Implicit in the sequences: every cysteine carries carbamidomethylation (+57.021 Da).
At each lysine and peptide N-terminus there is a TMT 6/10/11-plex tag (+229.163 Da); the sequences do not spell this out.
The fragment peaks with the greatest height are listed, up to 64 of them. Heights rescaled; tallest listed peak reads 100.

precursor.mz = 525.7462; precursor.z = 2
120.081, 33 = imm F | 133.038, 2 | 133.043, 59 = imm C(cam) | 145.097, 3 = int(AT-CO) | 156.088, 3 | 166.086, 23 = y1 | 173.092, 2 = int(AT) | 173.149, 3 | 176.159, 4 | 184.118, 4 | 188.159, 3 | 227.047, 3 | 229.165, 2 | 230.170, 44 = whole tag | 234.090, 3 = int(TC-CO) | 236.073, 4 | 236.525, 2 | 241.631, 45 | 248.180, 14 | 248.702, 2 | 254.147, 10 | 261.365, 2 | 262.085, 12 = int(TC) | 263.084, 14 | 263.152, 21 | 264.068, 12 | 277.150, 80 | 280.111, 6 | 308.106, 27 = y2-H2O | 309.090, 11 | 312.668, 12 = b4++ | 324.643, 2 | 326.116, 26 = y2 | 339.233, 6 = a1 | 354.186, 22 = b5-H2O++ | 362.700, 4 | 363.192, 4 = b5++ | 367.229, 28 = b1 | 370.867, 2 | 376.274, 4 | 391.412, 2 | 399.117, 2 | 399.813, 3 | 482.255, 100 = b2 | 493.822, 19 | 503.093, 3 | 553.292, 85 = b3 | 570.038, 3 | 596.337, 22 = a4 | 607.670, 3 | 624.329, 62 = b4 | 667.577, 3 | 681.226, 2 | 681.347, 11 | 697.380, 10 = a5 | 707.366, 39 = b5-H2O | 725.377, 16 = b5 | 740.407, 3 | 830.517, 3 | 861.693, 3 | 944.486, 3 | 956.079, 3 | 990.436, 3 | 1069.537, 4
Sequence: HDAATCF 0.99
Modifications: only the fixed ones | Molecular formula: C42[13C]4H68N11[15N]O14S | Calculated mass: 1049.4803 Da | Error: -2.4 ppm | Intensity explained: 66% | Cleavages seen: 6 of 6 | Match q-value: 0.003 | Specificity: one end was not made by the enzyme | Order taken from the database: none

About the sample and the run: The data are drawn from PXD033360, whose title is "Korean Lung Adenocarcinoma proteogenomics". The sample material stems from Homo sapiens. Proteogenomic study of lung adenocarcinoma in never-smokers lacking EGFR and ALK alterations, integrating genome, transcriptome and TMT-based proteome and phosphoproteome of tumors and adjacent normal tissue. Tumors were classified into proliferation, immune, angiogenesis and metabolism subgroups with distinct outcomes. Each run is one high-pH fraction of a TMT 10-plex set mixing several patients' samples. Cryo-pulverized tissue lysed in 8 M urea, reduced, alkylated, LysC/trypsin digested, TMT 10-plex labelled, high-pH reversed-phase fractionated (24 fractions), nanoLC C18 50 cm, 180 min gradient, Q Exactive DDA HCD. Experimental condition: material: lung tissue; clinical group: never-smoker lung adenocarcinoma without EGFR or ALK alteration; extract: tryptic peptides, high-pH reversed-phase fraction, global proteome; fraction: 10. Cleavage enzyme: trypsin. The instrument was Q Exactive, and the fragmentation method was HCD.